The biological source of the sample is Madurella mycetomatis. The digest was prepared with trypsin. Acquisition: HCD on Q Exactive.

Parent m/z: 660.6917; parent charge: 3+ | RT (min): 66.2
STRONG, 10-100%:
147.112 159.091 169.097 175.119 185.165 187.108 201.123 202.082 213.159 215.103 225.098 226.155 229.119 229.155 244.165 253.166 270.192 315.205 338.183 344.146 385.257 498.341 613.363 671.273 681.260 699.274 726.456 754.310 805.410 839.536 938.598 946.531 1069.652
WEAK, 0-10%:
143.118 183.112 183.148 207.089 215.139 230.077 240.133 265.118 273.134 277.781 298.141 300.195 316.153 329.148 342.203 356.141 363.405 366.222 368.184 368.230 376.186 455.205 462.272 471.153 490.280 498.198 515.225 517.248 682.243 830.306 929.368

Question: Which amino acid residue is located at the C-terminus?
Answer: Leucine or isoleucine, symbol L/I.

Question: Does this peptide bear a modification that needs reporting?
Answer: No, there is none to report.

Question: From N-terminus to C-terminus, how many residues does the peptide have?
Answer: A total of 18 residues.

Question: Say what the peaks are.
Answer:
y2	229.16
y3	385.26
y4	498.34
y5	613.36
y6	726.46
y7	839.54
y8	938.60
y9	1069.65
b2	213.16
b3	300.20
y3-NH3	368.23
a2	185.17
LLD internal	342.20
SHM internal	356.14
SHMV internal	455.21

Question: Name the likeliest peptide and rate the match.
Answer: LVSNGTDSHMVLLDLRPL (prob. 99%)

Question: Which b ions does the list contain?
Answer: b2 and b3.

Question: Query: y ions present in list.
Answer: y2, y3, y4, y5, y6, y7, y8 and y9.

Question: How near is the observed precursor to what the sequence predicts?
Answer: Calc. m/z 660.6909, error +1.1 ppm.

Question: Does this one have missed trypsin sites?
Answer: Zero.